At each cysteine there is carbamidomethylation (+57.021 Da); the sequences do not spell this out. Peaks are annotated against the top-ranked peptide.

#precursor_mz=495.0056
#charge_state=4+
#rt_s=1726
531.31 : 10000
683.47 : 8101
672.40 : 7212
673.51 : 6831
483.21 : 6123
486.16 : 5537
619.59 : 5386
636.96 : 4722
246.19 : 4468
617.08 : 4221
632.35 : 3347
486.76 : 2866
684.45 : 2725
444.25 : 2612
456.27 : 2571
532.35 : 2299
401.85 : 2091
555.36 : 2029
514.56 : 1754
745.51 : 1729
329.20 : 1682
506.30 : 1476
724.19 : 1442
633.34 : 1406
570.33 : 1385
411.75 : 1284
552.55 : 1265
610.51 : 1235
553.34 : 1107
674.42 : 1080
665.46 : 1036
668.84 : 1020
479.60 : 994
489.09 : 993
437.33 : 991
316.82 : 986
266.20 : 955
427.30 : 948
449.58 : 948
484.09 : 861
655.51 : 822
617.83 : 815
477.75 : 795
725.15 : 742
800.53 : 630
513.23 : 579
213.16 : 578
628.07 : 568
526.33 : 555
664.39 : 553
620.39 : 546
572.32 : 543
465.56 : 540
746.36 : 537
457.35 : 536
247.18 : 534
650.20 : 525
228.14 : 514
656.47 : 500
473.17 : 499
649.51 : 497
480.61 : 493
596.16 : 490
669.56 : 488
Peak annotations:
| m/z | ion |
|---|---|
| 329.20 | y3 +GPR |
| 444.25 | y4 +D |
| 531.31 | y5 +S |
| 266.20 | y5^2+ |
| 632.35 | y6 +T |
| 316.82 | y6^2+ |
| 745.51 | y7 +I |
| 437.33 | y8^2+ +Q |
| 486.76 | y9^2+ +V |
| 617.08 | b11^2+ |
| 724.19 | b13^2+ +IT |
| 483.21 | b13^3+ |
| 513.23 | y5-18 |
| 526.33 | y10-18^2+ |
| 664.39 | b12-18^2+ |
| 570.33 | a5 |
| 532.35 | y5 13C |
| 633.34 | y6 13C |
| 746.36 | y7 13C |
Peptide: SMLHERPGPVQITSDGPR
P(correct): 90%
Formula: C83H137N27O27S; Theoretical neutral mass: 1975.9898 Da; Mass error: +1.8 ppm; Explained intensity: 36%; Bonds covered: 7 of 17; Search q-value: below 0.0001; Measured neutral mass: 1975.993 Da; Order not shown by the fragments: S1-P9, G16-R18

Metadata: In terms of species, the sample is from Cutibacterium granulosum DSM 20700. Enzymatic digestion was performed using trypsin. Precursors were fragmented using CID; instrument: Orbitrap Fusion Lumos. MS2 resolution: low (0.5 m/z tolerance).